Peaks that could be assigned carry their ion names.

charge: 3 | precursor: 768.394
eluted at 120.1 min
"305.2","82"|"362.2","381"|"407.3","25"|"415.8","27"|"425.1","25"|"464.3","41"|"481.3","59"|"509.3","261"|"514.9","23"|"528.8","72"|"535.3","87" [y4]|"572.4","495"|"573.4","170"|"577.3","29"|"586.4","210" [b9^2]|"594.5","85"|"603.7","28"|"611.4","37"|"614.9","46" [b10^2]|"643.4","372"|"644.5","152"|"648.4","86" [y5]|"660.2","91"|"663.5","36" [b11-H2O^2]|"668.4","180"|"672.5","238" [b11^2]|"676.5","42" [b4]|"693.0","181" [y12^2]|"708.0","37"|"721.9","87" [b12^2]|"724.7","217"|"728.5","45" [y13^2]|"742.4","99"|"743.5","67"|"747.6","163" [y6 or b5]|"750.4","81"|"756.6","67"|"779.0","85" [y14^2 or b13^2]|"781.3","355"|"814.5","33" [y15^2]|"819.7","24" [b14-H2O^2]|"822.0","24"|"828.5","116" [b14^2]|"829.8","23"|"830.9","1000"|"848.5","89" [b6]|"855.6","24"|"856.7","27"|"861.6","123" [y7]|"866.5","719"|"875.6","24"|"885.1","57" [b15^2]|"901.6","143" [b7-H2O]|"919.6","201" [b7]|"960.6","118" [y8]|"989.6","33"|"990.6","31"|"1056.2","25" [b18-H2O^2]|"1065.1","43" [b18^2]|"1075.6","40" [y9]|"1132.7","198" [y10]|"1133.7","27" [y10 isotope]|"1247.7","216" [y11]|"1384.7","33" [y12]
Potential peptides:
  [TMT6plex]-MLTTATAHDGDVNVISWSR: 99%
Modified residues: a TMT 6/10/11-plex tag on the N-terminus
Molecular formula: C96[13C]4H160N27[15N]O32S
Calculated mass: 2302.1579 Da
Matched intensity: 34%
Bonds covered: 11 of 18
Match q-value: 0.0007
Peptide ends: one end was not made by the enzyme
Order taken from the database: M1-T4, A5-T6, N13-V14, S16-S18

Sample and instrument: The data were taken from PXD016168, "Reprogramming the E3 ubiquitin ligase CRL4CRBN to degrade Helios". Organism of origin: Homo sapiens. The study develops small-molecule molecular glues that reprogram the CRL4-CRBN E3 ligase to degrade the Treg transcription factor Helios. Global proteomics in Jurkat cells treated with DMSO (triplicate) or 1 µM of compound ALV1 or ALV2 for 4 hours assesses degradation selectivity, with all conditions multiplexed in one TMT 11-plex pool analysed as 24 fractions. Sample conditions: run type: fraction series; strain: Jurkat; material: cells; health: T-cell acute lymphoblastic leukemia cell line; time: 4 hours; tmt channels: vehicle (DMSO) x3, ALV1 1 µM, ALV2 1 µM; fraction: 17. Cleaved with trypsin. Instrument and fragmentation method: Orbitrap Fusion Lumos, CID. Fragment masses are of low resolution, good to about 0.5 m/z.